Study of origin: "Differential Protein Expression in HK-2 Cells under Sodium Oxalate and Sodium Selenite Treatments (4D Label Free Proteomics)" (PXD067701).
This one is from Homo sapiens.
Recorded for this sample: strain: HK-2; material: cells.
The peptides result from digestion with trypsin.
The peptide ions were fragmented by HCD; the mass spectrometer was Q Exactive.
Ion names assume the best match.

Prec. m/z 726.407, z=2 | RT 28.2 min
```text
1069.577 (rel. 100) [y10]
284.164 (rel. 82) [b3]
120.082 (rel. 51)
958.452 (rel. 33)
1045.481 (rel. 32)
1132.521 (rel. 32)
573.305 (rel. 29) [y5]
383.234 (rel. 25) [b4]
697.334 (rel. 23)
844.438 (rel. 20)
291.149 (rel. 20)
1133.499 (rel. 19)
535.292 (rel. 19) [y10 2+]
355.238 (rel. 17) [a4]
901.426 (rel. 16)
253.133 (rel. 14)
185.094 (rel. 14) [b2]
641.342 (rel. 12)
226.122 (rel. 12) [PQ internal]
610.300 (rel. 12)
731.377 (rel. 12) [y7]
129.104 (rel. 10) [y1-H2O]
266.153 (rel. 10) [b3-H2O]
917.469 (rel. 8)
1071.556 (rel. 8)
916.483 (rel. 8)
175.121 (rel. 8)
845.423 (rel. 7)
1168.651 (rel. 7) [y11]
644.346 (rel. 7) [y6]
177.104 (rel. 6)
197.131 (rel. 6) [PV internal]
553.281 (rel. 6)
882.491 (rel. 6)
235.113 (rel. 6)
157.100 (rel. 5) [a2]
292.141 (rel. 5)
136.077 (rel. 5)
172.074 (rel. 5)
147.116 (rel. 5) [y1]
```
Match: SPVVPQISAPQSNK
Posterior probability: 99%
Modified residues: none; Molecular formula: C63H106N18O21; Share of listed intensity explained: 50%; Bond coverage: 7 of 13; From protein: Nuclear pore complex protein Nup93 (NUP93, Q8N1F7); Protein positions: 647-660; Taxon: Homo sapiens; Peptide ends: one end was not made by the enzyme; Residues the ladder does not order: S1-P2, P5-I7, P10-N13